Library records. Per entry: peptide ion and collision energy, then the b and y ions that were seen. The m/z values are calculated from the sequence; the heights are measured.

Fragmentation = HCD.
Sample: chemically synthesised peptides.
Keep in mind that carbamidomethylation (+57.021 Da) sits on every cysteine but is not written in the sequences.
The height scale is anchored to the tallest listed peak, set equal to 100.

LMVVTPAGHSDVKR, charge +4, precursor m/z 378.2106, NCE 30
175.119 : 37 [y(1)]
201.645 : 18 [y(3)++]
245.132 : 54 [b(2)]
302.674 : 2 [y(5)++]
303.214 : 19 [y(2)]
322.842 : 15 [y(9)+++]
344.200 : 29 [b(3)]
371.204 : 26 [y(6)++]
399.714 : 37 [y(7)++]
402.282 : 21 [y(3)]
435.233 : 41 [y(8)++]
443.269 : 3 [b(4)]
483.759 : 100 [y(9)++]
517.309 : 12 [y(4)]
534.283 : 31 [y(10)++]
544.316 : 3 [b(5)]
604.341 : 47 [y(5)]
741.400 : 12 [y(6)]
798.422 : 27 [y(7)]
869.459 : 23 [y(8)]
966.512 : 11 [y(9)]

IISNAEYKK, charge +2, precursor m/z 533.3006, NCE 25
147.113 : 6 [y(1)]
227.175 : 24 [b(2)]
314.207 : 3 [b(3)]
420.217 : 10 [y(7)++]
438.271 : 1 [y(3)]
476.759 : 16 [y(8)++]
638.351 : 2 [y(5)]
752.394 : 6 [y(6)]
839.426 : 100 [y(7)]
919.488 : 2 [b(8)]
952.510 : 8 [y(8)]

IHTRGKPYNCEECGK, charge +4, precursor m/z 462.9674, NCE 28
147.113 : 3 [y(1)]
204.134 : 6 [y(2)]
251.150 : 9 [b(2)]
254.653 : 1 [b(4)++]
352.198 : 1 [b(3)]
356.530 : 4 [b(9)+++]
364.165 : 12 [y(3)]
391.644 : 7 [y(6)++]
409.873 : 4 [b(10)+++]
448.665 : 1 [y(7)++]
452.887 : 6 [b(11)+++]
477.269 : 12 [b(8)++]
493.208 : 26 [y(4)]
495.902 : 3 [b(12)+++]
499.891 : 1 [y(12)+++]
533.573 : 35 [y(13)+++]
549.245 : 2 [b(13)+++]
568.252 : 3 [b(14)+++]
578.724 : 1 [y(9)++]
579.259 : 100 [y(14)+++]
614.306 : 5 [b(10)++]
622.250 : 20 [y(5)]
678.828 : 4 [b(11)++]
693.415 : 1 [b(6)]
743.349 : 3 [b(12)++]
782.281 : 14 [y(6)]
896.324 : 2 [y(7)]
953.532 : 1 [b(8)]

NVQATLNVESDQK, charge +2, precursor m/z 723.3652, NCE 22
147.113 : 5 [y(1)]
214.119 : 48 [b(2)]
275.171 : 8 [y(2)]
342.177 : 42 [b(3)]
390.198 : 6 [y(3)]
413.214 : 32 [b(4)]
466.738 : 1 [y(8)++]
477.230 : 22 [y(4)]
514.262 : 14 [b(5)]
517.262 : 1 [y(9)++]
606.273 : 25 [y(5)]
616.810 : 100 [y(11)++]
627.346 : 9 [b(6)]
666.344 : 12 [y(12)++]
705.341 : 16 [y(6)]
741.389 : 5 [b(7)]
819.384 : 42 [y(7)]
840.457 : 9 [b(8)]
932.468 : 29 [y(8)]
969.500 : 6 [b(9)]
1033.516 : 54 [y(9)]
1056.532 : 1 [b(10)]
1104.553 : 64 [y(10)]
1171.559 : 2 [b(11)]
1232.612 : 54 [y(11)]
1299.618 : 2 [b(12)]

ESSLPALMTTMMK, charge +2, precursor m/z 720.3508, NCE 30
147.113 : 3 [y(1)]
217.082 : 3 [b(2)]
278.153 : 2 [y(2)]
304.114 : 15 [b(3)]
409.194 : 2 [y(3)]
417.198 : 1 [b(4)]
510.241 : 5 [y(4)]
512.255 : 24 [y(9)++]
585.288 : 2 [b(6)]
611.289 : 9 [y(5)]
698.372 : 1 [b(7)]
742.330 : 13 [y(6)]
855.414 : 14 [y(7)]
926.451 : 11 [y(8)]
1023.504 : 100 [y(9)]
1136.588 : 2 [y(10)]
1223.620 : 3 [y(11)]

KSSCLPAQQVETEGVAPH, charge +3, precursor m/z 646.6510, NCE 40
156.077 : 75 [y(1)]
216.134 : 2 [b(2)]
253.130 : 100 [y(2)]
288.644 : 2 [b(5)++]
324.167 : 25 [y(3)]
337.171 : 9 [b(6)++]
372.689 : 3 [b(7)++]
423.235 : 2 [y(4)]
436.718 : 2 [b(8)++]
463.197 : 9 [b(4)]
480.257 : 14 [y(5)]
500.748 : 2 [b(9)++]
576.281 : 48 [b(5)]
609.299 : 4 [y(6)]
673.334 : 2 [b(6)]
710.347 : 8 [y(7)]
744.371 : 21 [b(7)]
839.389 : 7 [y(8)]
872.429 : 12 [b(8)]
1000.488 : 7 [b(9)]

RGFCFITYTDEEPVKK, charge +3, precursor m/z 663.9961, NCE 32
147.113 : 10 [y(1)]
236.168 : 2 [y(4)++]
261.118 : 12 [b(4)++]
275.208 : 16 [y(2)]
334.652 : 8 [b(5)++]
361.198 : 5 [b(3)]
365.211 : 2 [y(6)++]
374.276 : 3 [y(3)]
391.194 : 3 [b(6)++]
422.724 : 3 [y(7)++]
441.718 : 37 [b(7)++]
471.329 : 57 [y(4)]
473.248 : 10 [y(8)++]
521.229 : 56 [b(4)]
554.780 : 10 [y(9)++]
573.774 : 2 [b(9)++]
600.372 : 11 [y(5)]
605.304 : 6 [y(10)++]
668.297 : 100 [b(5)]
729.414 : 22 [y(6)]
781.381 : 50 [b(6)]
844.441 : 39 [y(7)]
882.429 : 45 [b(7)]
945.489 : 58 [y(8)]
1045.492 : 13 [b(8)]
1108.552 : 27 [y(9)]
1146.540 : 2 [b(9)]
1209.600 : 35 [y(10)]
1261.567 : 4 [b(10)]
1322.684 : 2 [y(11)]
1390.610 : 2 [b(11)]
1519.652 : 3 [b(12)]

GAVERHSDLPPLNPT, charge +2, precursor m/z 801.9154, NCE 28
217.118 : 87 [y(2)]
228.134 : 1 [b(3)]
331.161 : 22 [y(3)]
426.702 : 3 [b(8)++]
483.244 : 23 [b(9)++]
513.278 : 5 [b(5)]
531.770 : 61 [b(10)++]
541.298 : 7 [y(5)]
580.296 : 21 [b(11)++]
636.838 : 27 [b(12)++]
638.351 : 77 [y(6)]
650.337 : 6 [b(6)]
693.860 : 100 [b(13)++]
737.369 : 5 [b(7)]
742.386 : 7 [b(14)++]
751.435 : 3 [y(7)]
852.396 : 37 [b(8)]
965.480 : 95 [b(9)]
1062.533 : 12 [b(10)]
1090.553 : 2 [y(10)]
1159.585 : 2 [b(11)]
1246.654 : 1 [y(11)]
1272.670 : 27 [b(12)]
1386.712 : 52 [b(13)]

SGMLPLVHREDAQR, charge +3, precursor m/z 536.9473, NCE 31
145.061 : 2 [b(2)]
175.119 : 2 [y(1)]
276.101 : 15 [b(3)]
303.178 : 1 [y(2)]
374.215 : 5 [y(3)]
387.696 : 1 [y(6)++]
389.185 : 1 [b(4)]
456.226 : 3 [y(7)++]
489.242 : 1 [y(4)]
505.760 : 4 [y(8)++]
562.302 : 5 [y(9)++]
610.828 : 100 [y(10)++]
618.284 : 1 [y(5)]
667.370 : 18 [y(11)++]
732.891 : 7 [y(12)++]
761.401 : 4 [y(13)++]